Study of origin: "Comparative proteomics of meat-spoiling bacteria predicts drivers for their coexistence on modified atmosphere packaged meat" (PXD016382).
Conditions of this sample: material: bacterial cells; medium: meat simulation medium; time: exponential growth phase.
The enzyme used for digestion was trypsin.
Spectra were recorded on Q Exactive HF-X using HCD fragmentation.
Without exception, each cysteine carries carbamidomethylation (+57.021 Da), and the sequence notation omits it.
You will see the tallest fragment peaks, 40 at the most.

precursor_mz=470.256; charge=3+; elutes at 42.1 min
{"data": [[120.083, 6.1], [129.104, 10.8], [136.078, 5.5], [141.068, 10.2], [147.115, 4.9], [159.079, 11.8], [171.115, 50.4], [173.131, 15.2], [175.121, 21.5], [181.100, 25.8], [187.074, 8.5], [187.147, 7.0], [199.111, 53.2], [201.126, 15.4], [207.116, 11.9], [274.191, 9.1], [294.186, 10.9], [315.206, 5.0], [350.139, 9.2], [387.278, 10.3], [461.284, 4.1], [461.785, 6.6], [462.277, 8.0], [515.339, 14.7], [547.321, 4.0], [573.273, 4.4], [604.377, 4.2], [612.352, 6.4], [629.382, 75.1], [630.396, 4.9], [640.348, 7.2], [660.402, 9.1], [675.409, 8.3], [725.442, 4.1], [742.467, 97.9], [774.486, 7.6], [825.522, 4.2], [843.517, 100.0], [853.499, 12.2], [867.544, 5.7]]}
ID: GESFDVVAETVKK
Probability: 90%
Could also be: -
Molecular formula: C62H101N15O22; Calculated mass: 1407.7246 Da; Share of listed intensity explained: 9%; Bond coverage: 5 of 12; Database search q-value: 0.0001; Species: Brochothrix thermosphacta
Fragment assignments:
120.083 Imm-F
129.104 y1-H2O+
147.115 y1+
159.079 a2+
187.074 b2+
604.377 y5+
675.409 y6+
774.486 y7+
Likely interfering peptide: PTINQLVR [z=2] - y1+ 175.121, b2+ 199.111, y2+ 274.191, y3+ 387.278, y4+ 515.339, y5+ 629.382, y6+ 742.467, y7+ 843.517